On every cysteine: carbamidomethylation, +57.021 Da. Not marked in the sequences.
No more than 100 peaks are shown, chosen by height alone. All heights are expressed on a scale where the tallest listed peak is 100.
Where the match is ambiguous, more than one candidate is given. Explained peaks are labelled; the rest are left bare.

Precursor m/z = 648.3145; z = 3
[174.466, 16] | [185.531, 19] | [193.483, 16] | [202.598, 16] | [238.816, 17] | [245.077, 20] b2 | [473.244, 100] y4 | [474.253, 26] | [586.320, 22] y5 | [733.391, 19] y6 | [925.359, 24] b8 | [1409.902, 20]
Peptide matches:
* DELSNHNDITAFIPSNR, probability 90%
Mods: none | Calculated mass: 1941.9181 Da | Mass error: +1.9 ppm | Share of listed intensity explained: 58% | Bond coverage: 5 of 16 | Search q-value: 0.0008 | From protein: FAS1 domain-containing protein (BV898_11321, A0A1W0WH06) | Residues: 96-112 | Measured neutral mass: 1941.922 Da | Residues the ladder does not order: D1-E2, L3-D8, I9-A11, P14-R17

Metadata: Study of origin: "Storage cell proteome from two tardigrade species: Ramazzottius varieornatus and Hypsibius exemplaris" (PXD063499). The study's record names Ramazzottius varieornatus and Hypsibius exemplaris. Sample details: material: storage cells; treatment: starved 48 h. Proteins were digested with trypsin. For these measurements the instrument was Orbitrap Exploris 480 and fragmentation was done by HCD.